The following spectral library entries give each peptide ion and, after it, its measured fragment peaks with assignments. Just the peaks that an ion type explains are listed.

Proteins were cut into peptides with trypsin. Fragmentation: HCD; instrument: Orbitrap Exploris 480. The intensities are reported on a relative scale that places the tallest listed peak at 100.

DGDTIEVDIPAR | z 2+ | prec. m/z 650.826
mz = 173.058 | height = 6 | id = b2
mz = 175.120 | height = 10 | id = y1
mz = 187.145 | height = 8 | id = internal-TI-CO
mz = 215.139 | height = 4 | id = internal-TI
mz = 217.083 | height = 5 | id = internal-DT
mz = 274.107 | height = 4 | id = internal-GDT
mz = 288.084 | height = 12 | id = b3
mz = 326.185 | height = 7 | id = y3-NH3
mz = 343.210 | height = 29 | id = y3
mz = 371.122 | height = 27 | id = b4-H2O
mz = 389.134 | height = 27 | id = b4
mz = 456.293 | height = 39 | id = y4
mz = 484.209 | height = 12 | id = b5-H2O
mz = 571.324 | height = 30 | id = y5
mz = 670.392 | height = 30 | id = y6
mz = 781.426 | height = 6 | id = y7-H2O
mz = 799.435 | height = 100 | id = y7
mz = 912.518 | height = 28 | id = y8
mz = 1013.567 | height = 8 | id = y9
Match confidence: 0.99

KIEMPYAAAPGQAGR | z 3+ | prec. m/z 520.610
mz = 101.072 | height = 4 | id = imm Q
mz = 136.076 | height = 19 | id = imm Y
mz = 143.083 | height = 4 | id = internal-AA
mz = 175.120 | height = 13 | id = y1
mz = 214.121 | height = 7 | id = internal-AAA
mz = 293.161 | height = 42 | id = y6++
mz = 303.179 | height = 7 | id = y3
mz = 353.220 | height = 13 | id = b3-H2O
mz = 354.177 | height = 4 | id = internal-APGQ
mz = 417.217 | height = 8 | id = b7++
mz = 431.237 | height = 5 | id = y4
mz = 488.257 | height = 21 | id = y5
mz = 502.272 | height = 6 | id = b4
mz = 585.314 | height = 100 | id = y6
mz = 599.330 | height = 7 | id = b5
mz = 656.350 | height = 21 | id = y7
mz = 727.389 | height = 7 | id = y8
mz = 762.387 | height = 15 | id = b6
mz = 833.425 | height = 22 | id = b7
mz = 904.465 | height = 18 | id = b8
Match confidence: 0.99

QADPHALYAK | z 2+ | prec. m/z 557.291
mz = 101.072 | height = 8 | id = a1
mz = 110.072 | height = 4 | id = imm H
mz = 129.103 | height = 27 | id = y1-H2O
mz = 130.087 | height = 19 | id = y1-NH3
mz = 136.076 | height = 12 | id = imm Y
mz = 147.114 | height = 38 | id = y1
mz = 172.109 | height = 12 | id = a2
mz = 182.094 | height = 8 | id = b2-H2O
mz = 183.077 | height = 9 | id = b2-NH3
mz = 200.105 | height = 11 | id = b2
mz = 200.140 | height = 3 | id = y2-H2O
mz = 207.125 | height = 5 | id = internal-PH-CO
mz = 218.151 | height = 24 | id = y2
mz = 235.120 | height = 14 | id = internal-PH
mz = 266.121 | height = 3 | id = b5-H2O++
mz = 297.121 | height = 29 | id = b3-H2O
mz = 298.103 | height = 8 | id = b3-NH3
mz = 301.639 | height = 9 | id = b6-H2O++
mz = 306.158 | height = 5 | id = internal-PHA
mz = 315.132 | height = 9 | id = b3
mz = 348.194 | height = 3 | id = internal-ALY
mz = 351.702 | height = 13 | id = y6++
mz = 358.182 | height = 10 | id = b7-H2O++
mz = 381.215 | height = 19 | id = y3
mz = 400.229 | height = 63 | id = y7++
mz = 419.240 | height = 10 | id = internal-PHAL
mz = 421.183 | height = 3 | id = internal-ADPH
mz = 439.716 | height = 7 | id = b8-H2O++
mz = 457.747 | height = 4 | id = y8++
mz = 475.234 | height = 4 | id = b9-H2O++
mz = 494.299 | height = 15 | id = y4
mz = 531.235 | height = 5 | id = b5-H2O
mz = 532.219 | height = 14 | id = b5-NH3
mz = 548.286 | height = 63 | id = precursor-H2O++
mz = 548.780 | height = 100 | id = precursor-NH3++
mz = 565.336 | height = 26 | id = y5
mz = 582.308 | height = 11 | id = internal-PHALY
mz = 602.270 | height = 6 | id = b6-H2O
mz = 603.256 | height = 18 | id = b6-NH3
mz = 620.282 | height = 3 | id = b6
mz = 653.343 | height = 12 | id = internal-PHALYA
mz = 702.397 | height = 18 | id = y6
mz = 715.356 | height = 8 | id = b7-H2O
mz = 716.343 | height = 27 | id = b7-NH3
mz = 733.369 | height = 5 | id = b7
mz = 799.451 | height = 61 | id = y7
mz = 878.421 | height = 7 | id = b8-H2O
mz = 879.405 | height = 21 | id = b8-NH3
mz = 914.475 | height = 17 | id = y8
mz = 949.457 | height = 4 | id = b9-H2O
mz = 967.470 | height = 4 | id = b9
mz = 985.515 | height = 6 | id = y9
Match confidence: 0.99

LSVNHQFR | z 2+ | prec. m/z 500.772
mz = 110.072 | height = 83 | id = imm H
mz = 158.094 | height = 8 | id = y1-NH3
mz = 173.129 | height = 28 | id = a2
mz = 175.120 | height = 46 | id = y1
mz = 201.125 | height = 28 | id = b2
mz = 282.182 | height = 8 | id = b3-H2O
mz = 294.157 | height = 22 | id = y4++
mz = 322.189 | height = 16 | id = y2
mz = 351.182 | height = 32 | id = y5++
mz = 392.201 | height = 18 | id = y6-NH3++
mz = 400.713 | height = 34 | id = y6++
mz = 435.720 | height = 16 | id = y7-NH3++
mz = 444.230 | height = 88 | id = y7++
mz = 450.251 | height = 28 | id = y3
mz = 587.307 | height = 59 | id = y4
mz = 684.326 | height = 10 | id = y5-NH3
mz = 701.352 | height = 100 | id = y5
mz = 783.398 | height = 10 | id = y6-NH3
mz = 800.424 | height = 47 | id = y6
mz = 887.454 | height = 45 | id = y7
Match confidence: 0.99